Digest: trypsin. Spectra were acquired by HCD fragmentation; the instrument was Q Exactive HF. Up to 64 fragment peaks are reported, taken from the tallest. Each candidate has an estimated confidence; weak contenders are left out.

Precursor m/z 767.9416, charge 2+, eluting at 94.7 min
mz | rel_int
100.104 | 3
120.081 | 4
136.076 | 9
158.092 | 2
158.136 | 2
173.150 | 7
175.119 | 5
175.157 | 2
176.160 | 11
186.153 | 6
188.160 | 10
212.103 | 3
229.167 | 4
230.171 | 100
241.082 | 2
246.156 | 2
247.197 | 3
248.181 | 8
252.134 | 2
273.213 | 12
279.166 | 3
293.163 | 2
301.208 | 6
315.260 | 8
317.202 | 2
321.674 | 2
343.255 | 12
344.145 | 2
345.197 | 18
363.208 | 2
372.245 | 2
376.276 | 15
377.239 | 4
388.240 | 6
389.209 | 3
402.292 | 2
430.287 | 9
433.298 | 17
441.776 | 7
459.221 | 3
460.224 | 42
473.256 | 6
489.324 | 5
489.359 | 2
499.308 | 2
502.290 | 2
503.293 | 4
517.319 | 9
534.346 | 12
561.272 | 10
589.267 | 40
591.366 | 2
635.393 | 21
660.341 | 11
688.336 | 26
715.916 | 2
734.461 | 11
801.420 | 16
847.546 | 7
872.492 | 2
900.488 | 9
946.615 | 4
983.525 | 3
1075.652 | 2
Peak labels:
ion	m/z
intact tag	230.171
a(1)	317.202
internal DEV	344.145
b(1)	345.197
y(1)	376.276
y(2)	433.298
b(2)	460.224
y(3)-NH3	517.319
y(3)	534.346
a(3)	561.272
b(3)	589.267
y(4)	635.393
a(4)	660.341
b(4)	688.336
y(5)	734.461
b(5)	801.420
y(6)	847.546
a(6)	872.492
b(6)	900.488
y(7)	946.615
b(7)-H2O	983.525
y(8)	1075.652
Interpretation: (+229.16)-DDEVIVTTGK(+229.16)
Match confidence: high
Close rivals: none close
Modifications: a TMT 6/10/11-plex tag on the N-terminus and a TMT 6/10/11-plex tag on K10
Elemental formula: C61[13C]8H117N13[15N]2O23
Error: +2.0 ppm
Intensity explained: 66%
Precursor neutral mass: 1533.869 Da